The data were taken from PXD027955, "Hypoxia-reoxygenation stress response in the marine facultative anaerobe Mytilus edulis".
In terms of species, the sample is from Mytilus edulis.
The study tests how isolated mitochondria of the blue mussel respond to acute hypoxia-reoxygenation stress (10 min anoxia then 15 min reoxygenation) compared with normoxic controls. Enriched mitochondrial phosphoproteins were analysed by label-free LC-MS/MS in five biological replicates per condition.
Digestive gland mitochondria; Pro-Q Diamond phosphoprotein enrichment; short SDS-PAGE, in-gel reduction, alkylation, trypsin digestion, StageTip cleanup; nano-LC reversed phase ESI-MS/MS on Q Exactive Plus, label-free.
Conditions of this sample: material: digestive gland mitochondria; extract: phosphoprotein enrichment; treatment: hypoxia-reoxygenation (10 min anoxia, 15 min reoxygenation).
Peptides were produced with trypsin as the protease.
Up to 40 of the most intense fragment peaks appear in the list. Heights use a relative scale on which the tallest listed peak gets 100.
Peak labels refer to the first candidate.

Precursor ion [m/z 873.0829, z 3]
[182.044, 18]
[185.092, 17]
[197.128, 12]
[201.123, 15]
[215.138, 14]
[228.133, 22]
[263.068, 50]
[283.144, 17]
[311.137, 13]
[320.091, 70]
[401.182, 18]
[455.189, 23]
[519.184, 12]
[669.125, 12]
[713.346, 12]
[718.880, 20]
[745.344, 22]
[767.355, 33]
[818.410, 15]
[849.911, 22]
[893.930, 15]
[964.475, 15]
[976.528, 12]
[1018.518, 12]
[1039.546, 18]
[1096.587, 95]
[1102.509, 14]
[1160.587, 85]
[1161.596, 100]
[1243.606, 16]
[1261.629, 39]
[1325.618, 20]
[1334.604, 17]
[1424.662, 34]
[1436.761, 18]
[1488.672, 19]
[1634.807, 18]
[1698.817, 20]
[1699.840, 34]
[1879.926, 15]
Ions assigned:
ion	m/z
y9+	976.53
y12+ +SM[Oxidation]D	1325.62
y13+ +Y	1488.67
y15+ +PI	1698.82
y15++	849.91
b2+ +DM[Oxidation]	263.07
b3+ +G	320.09
b6+ +AGA	519.18
y4-NH3++	215.14
b6-CH4SO+	455.19
Candidate peptides:
1. DM[Oxidation]GAGAISLSPIYSM[Oxidation]DATKDDLSVK	0.90
Theoretical neutral mass: 2616.2299 Da | Matched intensity: 25% | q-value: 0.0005 | Protein: SLC3A1 (MEDL_23333, A0A8S3RII7) | Location: 143-167 | Organism: Mytilus edulis | Stretches of unproven order: D1-M2, A4-A6, I7-S10, P11-I12, S14-D16, A17-K25